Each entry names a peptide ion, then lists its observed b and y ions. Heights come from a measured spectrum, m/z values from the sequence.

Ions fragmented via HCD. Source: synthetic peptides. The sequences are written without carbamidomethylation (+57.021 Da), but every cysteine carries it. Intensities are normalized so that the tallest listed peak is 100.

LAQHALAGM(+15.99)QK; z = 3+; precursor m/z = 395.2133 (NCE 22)
147.1128 1 y1
185.1284 11 b2
225.6266 2 b4(2+)
240.1178 1 y4(2+)
261.1452 4 b5(2+)
275.1714 1 y2
275.6363 2 y5(2+)
313.1870 1 b3
317.6872 2 b6(2+)
332.1783 1 y6(2+)
353.2057 1 b7(2+)
367.6969 1 y7(2+)
381.7165 1 b8(2+)
422.2068 1 y3
436.2263 20 y8(2+)
450.2459 3 b4
455.2342 1 b9(2+)
479.2282 12 y4
500.2556 18 y9(2+)
519.2635 1 b10(2+)
521.2831 10 b5
535.7742 100 y10(2+)
550.2654 25 y5
634.3671 2 b6
663.3494 8 y6
705.4042 1 b7
734.3865 8 y7
762.4257 1 b8
871.4454 3 y8

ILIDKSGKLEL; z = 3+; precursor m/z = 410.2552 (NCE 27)
132.1019 37 y1
227.1754 26 b2
387.7396 15 y7(2+)
445.2531 23 y8(2+)
501.7951 100 y9(2+)
549.3319 21 b10(2+)
558.3372 94 y10(2+)
559.3450 21 y5
646.3770 26 y6
774.4720 14 y7
889.4989 33 y8

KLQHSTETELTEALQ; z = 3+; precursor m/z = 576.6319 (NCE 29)
147.0764 100 y1
242.1863 1 b2
260.1605 19 y2
331.1976 2 y3
412.7167 1 b7(2+)
463.2405 2 b8(2+)
507.3038 3 b4
527.7618 17 b9(2+)
584.3038 20 b10(2+)
634.8277 22 b11(2+)
695.3835 2 b6
699.3490 32 b12(2+)
734.8676 42 b13(2+)
791.4096 5 b14(2+)
824.4261 2 b7
925.4738 2 b8
1054.5164 8 b9
1167.6005 8 b10
1268.6481 1 b11
1468.7278 2 b13

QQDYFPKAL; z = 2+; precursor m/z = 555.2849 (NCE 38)
132.1019 22 y1
203.1390 15 y2
257.1244 7 b2
331.2340 41 y3
372.1514 5 b3
428.2867 100 y4
489.7376 1 b8(2+)
535.2147 4 b4
575.3552 20 y5
682.2831 2 b5
738.4185 1 y6
853.4454 3 y7
981.5040 1 y8

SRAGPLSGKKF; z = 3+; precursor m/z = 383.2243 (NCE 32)
158.0924 1 b3(2+)
166.0863 2 y1
186.6031 2 b4(2+)
211.6417 1 y3(2+)
235.1295 21 b5(2+)
240.1525 1 y4(2+)
244.1404 2 b2
283.6685 3 y5(2+)
291.6715 1 b6(2+)
294.1812 14 y2
315.1775 1 b3
335.1876 1 b7(2+)
372.1990 100 b4
388.7369 1 y7(2+)
417.2476 1 y8(2+)
422.2762 3 y3
427.7458 1 b9(2+)
452.7662 1 y9(2+)
469.2518 2 b5
479.2976 4 y4
491.7932 2 b10(2+)
566.3297 15 y5
582.3358 6 b6
669.3679 1 b7
679.4138 2 y6
726.3893 1 b8
854.4843 1 b9

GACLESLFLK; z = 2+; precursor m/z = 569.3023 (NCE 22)
129.0659 5 b2
147.1128 7 y1
260.1969 6 y2
289.0965 40 b3
402.1806 18 b4
407.2653 6 y3
505.2730 100 y8(2+)
520.3494 3 y4
531.2231 7 b5
540.7916 5 y9(2+)
607.3813 18 y5
618.2552 1 b6
731.3392 2 b7
736.4240 77 y6
849.5081 35 y7
878.4077 2 b8
991.4918 5 b9
1009.5387 13 y8

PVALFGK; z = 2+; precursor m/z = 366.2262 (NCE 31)
147.1128 19 y1
197.1284 32 b2
204.1343 55 y2
268.1656 28 b3
351.2027 84 y3
381.2496 10 b4
464.2867 25 y4
528.3181 1 b5
535.3239 100 y5
634.3923 57 y6

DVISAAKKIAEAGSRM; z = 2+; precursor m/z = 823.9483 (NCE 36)
150.0583 10 y1
215.1026 94 b2
306.1594 2 y2
328.1867 44 b3
393.1915 5 y3
415.2187 25 b4
450.2129 15 y4
481.7580 5 y9(2+)
486.2558 9 b5
521.2501 53 y5
545.8055 16 y10(2+)
557.2930 22 b6
581.3240 14 y11(2+)
616.8427 18 y12(2+)
650.2927 22 y6
660.3586 46 y13(2+)
716.9007 36 y14(2+)
721.3298 74 y7
749.4229 8 b15(2+)
766.4349 17 y15(2+)
813.4828 17 b8
834.4138 100 y8
926.5670 10 b9
962.5088 100 y9
997.6041 4 b10
1090.6038 51 y10
1126.6466 3 b11
1161.6409 39 y11
1232.6780 23 y12
1319.7100 41 y13
1432.7941 5 y14

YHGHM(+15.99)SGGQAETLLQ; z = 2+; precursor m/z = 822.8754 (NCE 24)
147.0764 28 y1
260.1605 47 y2
301.1295 9 b2
358.1510 1 b3
373.2445 7 y3
474.2922 8 y4
486.1931 2 b9(2+)
495.2099 2 b4
521.7116 5 b10(2+)
586.2329 17 b11(2+)
603.3348 2 y5
636.7567 64 b12(2+)
642.2453 3 b5
674.3719 3 y6
693.2988 91 b13(2+)
729.2773 2 b6
741.3437 7 y14(2+)
749.8408 100 b14(2+)
786.2988 2 b7
802.4305 1 y7
843.3203 1 b8
859.4520 1 y8
916.4734 1 y9
971.3788 6 b9
1003.5055 1 y10
1042.4159 6 b10
1150.5409 1 y11
1171.4585 10 b11
1272.5062 7 b12
1344.6212 3 y13
1385.5903 18 b13
1498.6743 9 b14

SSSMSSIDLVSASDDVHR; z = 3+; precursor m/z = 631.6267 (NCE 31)
175.0713 15 b2
175.1190 12 y1
262.1034 7 b3
312.1779 6 y2
321.1537 1 y5(2+)
364.6697 4 y6(2+)
393.1439 1 b4
400.1883 1 y7(2+)
411.2463 9 y3
443.7043 7 y8(2+)
526.2732 12 y4
549.7805 1 y10(2+)
607.2940 3 y11(2+)
641.3002 9 y5
663.8361 2 y12(2+)
680.2920 1 b7
707.3521 2 y13(2+)
728.3322 27 y6
750.8681 5 y14(2+)
795.3189 3 b8
799.3693 24 y7
816.3883 2 y15(2+)
859.8805 2 b17(2+)
859.9044 2 y16(2+)
886.4013 100 y8
908.4030 1 b9
985.4697 31 y9
1098.5538 9 y10
1213.5808 16 y11
1326.6648 3 y12

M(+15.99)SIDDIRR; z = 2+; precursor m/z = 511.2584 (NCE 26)
175.1190 77 y1
235.0747 36 b2
280.1692 93 y4(2+)
331.2201 5 y2
337.6826 14 y5(2+)
348.1588 39 b3
394.2247 24 y6(2+)
437.7407 19 y7(2+)
444.3041 100 y3
463.1857 56 b4
559.3311 74 y4
578.2126 55 b5
674.3580 27 y5
787.4421 10 y6
847.3978 34 b7
874.4741 3 y7

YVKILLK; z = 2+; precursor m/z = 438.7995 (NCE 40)
147.1128 100 y1
260.1969 43 y2
263.1390 20 b2
357.2678 4 y6(2+)
373.2809 42 y3
391.2340 3 b3
486.3650 23 y4
504.3181 23 b4
614.4600 39 y5
617.4021 9 b5
713.5284 13 y6